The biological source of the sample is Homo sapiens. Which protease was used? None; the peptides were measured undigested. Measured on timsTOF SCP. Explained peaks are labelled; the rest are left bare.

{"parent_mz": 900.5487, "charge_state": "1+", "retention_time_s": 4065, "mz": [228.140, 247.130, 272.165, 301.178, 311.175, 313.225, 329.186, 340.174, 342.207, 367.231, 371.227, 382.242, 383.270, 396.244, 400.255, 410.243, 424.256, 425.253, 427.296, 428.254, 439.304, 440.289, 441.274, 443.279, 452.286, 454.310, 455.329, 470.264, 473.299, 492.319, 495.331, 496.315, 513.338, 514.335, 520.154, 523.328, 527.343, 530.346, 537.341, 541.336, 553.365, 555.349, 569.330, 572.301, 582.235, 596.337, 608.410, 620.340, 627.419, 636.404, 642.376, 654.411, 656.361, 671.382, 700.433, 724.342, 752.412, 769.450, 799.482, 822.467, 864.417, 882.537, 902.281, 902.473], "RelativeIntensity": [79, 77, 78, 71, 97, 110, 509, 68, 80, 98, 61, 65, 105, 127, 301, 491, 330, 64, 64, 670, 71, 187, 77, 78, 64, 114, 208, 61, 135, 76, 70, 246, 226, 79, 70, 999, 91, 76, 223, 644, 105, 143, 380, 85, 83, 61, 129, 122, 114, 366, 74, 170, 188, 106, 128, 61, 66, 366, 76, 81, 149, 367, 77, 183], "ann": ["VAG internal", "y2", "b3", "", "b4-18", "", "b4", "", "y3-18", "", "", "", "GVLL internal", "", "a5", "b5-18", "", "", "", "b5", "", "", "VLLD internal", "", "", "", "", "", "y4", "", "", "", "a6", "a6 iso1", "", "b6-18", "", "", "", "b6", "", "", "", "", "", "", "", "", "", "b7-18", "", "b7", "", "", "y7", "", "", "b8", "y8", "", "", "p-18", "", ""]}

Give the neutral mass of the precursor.
Applying (m/z − 1.00728) × 1 yields 899.541 Da.

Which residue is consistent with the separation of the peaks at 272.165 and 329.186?
Gap of 57.021 observed, consistent with residue mass 57.021 for glycine (G).

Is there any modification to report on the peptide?
No.

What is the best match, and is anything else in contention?
TVAGVLLDI
Estimated probability: 95%
Could also be: none found